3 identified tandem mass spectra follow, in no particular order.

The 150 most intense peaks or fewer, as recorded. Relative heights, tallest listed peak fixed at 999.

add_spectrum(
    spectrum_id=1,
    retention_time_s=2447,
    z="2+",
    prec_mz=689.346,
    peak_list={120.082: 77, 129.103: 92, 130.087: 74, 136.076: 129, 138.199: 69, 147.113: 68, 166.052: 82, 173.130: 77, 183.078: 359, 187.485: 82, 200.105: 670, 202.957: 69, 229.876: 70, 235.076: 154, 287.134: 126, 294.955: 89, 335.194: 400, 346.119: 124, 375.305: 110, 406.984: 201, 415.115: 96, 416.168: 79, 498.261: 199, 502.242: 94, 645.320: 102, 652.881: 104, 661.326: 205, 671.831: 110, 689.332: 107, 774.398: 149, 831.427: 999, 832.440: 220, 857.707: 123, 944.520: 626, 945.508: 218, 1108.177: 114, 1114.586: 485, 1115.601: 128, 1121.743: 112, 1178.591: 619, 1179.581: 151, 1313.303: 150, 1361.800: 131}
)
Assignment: AQSM[Oxidation]LGLYYSTK, probability 99%
Elemental formula: C61H96N14O20S
Organism: Homo sapiens
Neutral mass: 1376.677 Da
Fragment assignments:
y7	831.427
b2	200.105
y8	944.520
y10	1178.591
y10-64	1114.586
y3	335.194
b2-17	183.078
y5	661.326
y4	498.261
internal-SM[Oxidation]	235.076
y6	774.398
Imm-Y	136.076
b3	287.134
y11-17^2	645.320
y1-18	129.103
b4-18	416.168
y1-17	130.087
y1	147.113

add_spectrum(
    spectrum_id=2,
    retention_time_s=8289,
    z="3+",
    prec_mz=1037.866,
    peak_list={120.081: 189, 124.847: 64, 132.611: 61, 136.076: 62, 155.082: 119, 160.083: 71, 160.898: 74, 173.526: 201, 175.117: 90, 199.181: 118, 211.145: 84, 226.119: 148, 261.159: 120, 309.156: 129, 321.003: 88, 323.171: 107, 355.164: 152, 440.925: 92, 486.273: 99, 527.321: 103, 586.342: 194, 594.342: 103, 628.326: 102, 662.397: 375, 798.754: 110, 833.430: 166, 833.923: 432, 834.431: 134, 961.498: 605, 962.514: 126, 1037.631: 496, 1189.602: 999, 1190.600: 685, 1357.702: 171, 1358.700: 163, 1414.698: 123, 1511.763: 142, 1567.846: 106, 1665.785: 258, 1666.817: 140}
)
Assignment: LFFSQQQPEQLVPGPGPAPMPSDFQVLR via the M+1 peak, probability 90%
Elemental formula: C143H216N36O40S
Organism: Homo sapiens
Neutral mass: 3110.576 Da (M+1 peak)
Fragment assignments:
y10	1189.602
y10 iso1	1190.600
y8	961.498
y5	662.397
Imm-F	120.081
y12	1357.702
y16^2	833.430
y12 iso1	1358.700
internal-QP	226.119
y14	1511.763
internal-PGPG	309.156
y13	1414.698
b2	261.159
internal-PG	155.082
internal-PGPA	323.171
y1	175.117

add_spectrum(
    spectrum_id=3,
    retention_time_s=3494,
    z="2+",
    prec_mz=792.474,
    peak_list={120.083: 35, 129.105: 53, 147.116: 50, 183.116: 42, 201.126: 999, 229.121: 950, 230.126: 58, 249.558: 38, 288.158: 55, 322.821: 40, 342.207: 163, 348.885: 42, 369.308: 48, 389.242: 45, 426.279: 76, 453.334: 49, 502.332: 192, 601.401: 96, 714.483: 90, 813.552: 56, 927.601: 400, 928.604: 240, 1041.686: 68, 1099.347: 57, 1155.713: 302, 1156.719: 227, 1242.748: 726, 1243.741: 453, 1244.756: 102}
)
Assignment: DLISN[Deamidated]INVIVLELK, probability 95%; alternatively DLISNIN[Deamidated]VIVLELK, probability 5%
The peaks do not settle the modification site.
Elemental formula: C72H126N16O23
Organism: Homo sapiens
Neutral mass: 1582.933 Da
Fragment assignments for the leading candidate:
a2	201.126
b2	229.121
y11	1242.748
y11 iso1	1243.741
y8	927.601
y10	1155.713
y8 iso1	928.604
y10 iso1	1156.719
y4	502.332
b3	342.207
y5	601.401
y6	714.483
internal-NVIV	426.279
b2 iso1	230.126
y7	813.552
y1-18	129.105
y1	147.116
y3	389.242

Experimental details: Sample species: Homo sapiens. The protein sample was treated with trypsin for digestion. The spectra were recorded with HCD fragmentation.